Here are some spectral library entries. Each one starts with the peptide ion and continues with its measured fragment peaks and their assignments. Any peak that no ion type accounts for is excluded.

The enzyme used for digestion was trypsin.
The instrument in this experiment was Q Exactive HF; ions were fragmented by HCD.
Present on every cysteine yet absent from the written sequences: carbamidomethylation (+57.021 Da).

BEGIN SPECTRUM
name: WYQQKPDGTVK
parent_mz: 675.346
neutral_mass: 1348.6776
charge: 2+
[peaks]
101.072|0.223 (imm(Q));
129.103|1.000 (y1-18);
130.087|0.312 (y1-17);
136.076|0.252 (imm(Y));
147.113|0.451 (y1);
159.092|0.493 (imm(W));
246.181|0.130 (y2);
257.126|0.102 (QQ internal);
292.129|0.170 (YQ internal);
322.156|0.801 (a2);
350.149|0.224 (b2);
371.158|0.109 (PDGT internal);
386.238|0.099 (y4-18);
404.251|0.313 (y4);
478.212|0.112 (b3);
491.769|0.181 (y9-18^2);
492.267|0.204 (y9-17^2);
582.308|0.219 (y10^2);
598.319|0.180 (y6-18);
616.331|0.805 (y6);
666.833|0.174 (precursor-17^2);
744.429|0.212 (y7);
855.462|0.172 (y8-17);
872.486|0.165 (y8);
983.513|0.271 (y9-17);
1000.543|0.153 (y9)
END SPECTRUM
Estimated probability: 99%